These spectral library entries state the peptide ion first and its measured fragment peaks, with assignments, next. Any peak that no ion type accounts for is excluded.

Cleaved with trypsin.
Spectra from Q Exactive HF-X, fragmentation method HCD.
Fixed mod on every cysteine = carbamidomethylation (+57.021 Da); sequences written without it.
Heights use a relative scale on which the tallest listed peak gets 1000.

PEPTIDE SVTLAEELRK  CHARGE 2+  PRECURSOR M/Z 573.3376
129.104 → 538 (y1-18)
130.088 → 185 (y1-17)
147.115 → 390 (y1)
159.115 → 962 (a2)
187.110 → 745 (b2)
270.148 → 306 (b3-18)
288.158 → 404 (b3)
383.235 → 141 (b4-18)
416.305 → 130 (y3)
429.763 → 131 (y7(2+))
480.286 → 510 (y8(2+))
545.352 → 172 (y4)
674.393 → 429 (y5)
745.430 → 1000 (y6)
858.518 → 369 (y7)
959.564 → 716 (y8)
Estimated probability: 99%

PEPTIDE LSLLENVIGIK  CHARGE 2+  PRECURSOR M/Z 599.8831
102.057 → 210 (immonium E)
129.104 → 159 (y1-18)
147.115 → 180 (y1)
173.131 → 489 (a2)
183.115 → 105 (b2-18)
201.126 → 620 (b2)
296.201 → 615 (b3-18)
314.210 → 242 (b3)
317.222 → 356 (y3)
430.307 → 211 (y4)
643.424 → 265 (y6)
772.467 → 1000 (y7)
885.552 → 907 (y8)
998.638 → 409 (y9)
1085.673 → 360 (y10)
Estimated probability: 99%